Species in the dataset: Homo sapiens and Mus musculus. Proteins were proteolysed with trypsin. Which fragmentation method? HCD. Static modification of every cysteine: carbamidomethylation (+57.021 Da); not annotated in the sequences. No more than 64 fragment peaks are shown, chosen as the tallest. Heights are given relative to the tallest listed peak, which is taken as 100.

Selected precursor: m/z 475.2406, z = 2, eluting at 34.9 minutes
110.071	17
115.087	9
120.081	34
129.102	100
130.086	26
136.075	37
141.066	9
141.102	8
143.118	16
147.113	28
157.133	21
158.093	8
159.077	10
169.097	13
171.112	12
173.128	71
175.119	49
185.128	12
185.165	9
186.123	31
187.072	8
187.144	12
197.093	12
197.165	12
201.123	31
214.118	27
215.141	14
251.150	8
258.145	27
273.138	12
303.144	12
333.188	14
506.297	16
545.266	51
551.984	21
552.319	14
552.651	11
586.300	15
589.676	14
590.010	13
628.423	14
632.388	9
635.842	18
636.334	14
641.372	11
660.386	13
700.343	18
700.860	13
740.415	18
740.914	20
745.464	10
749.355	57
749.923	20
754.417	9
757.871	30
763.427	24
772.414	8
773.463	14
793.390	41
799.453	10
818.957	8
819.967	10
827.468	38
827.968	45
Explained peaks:
- y1 +R, 175.12
- y3 +AS, 333.19
- y5 +PD, 545.27
- y5²⁺, 273.14
- y7 +GF, 749.36
- b2 +SL, 201.12
- b3 +G, 258.15
- y1-NH3, 158.09
- a2, 173.13
- Imm-F, 120.08
Interpretation: SLGFPDASR
P(correct): 95%
Other contenders: nothing close
Mods: none
Error: +0.2 ppm
Bonds covered: 5 of 8
Protein's organism: Mus musculus
Measured neutral mass: 948.467 Da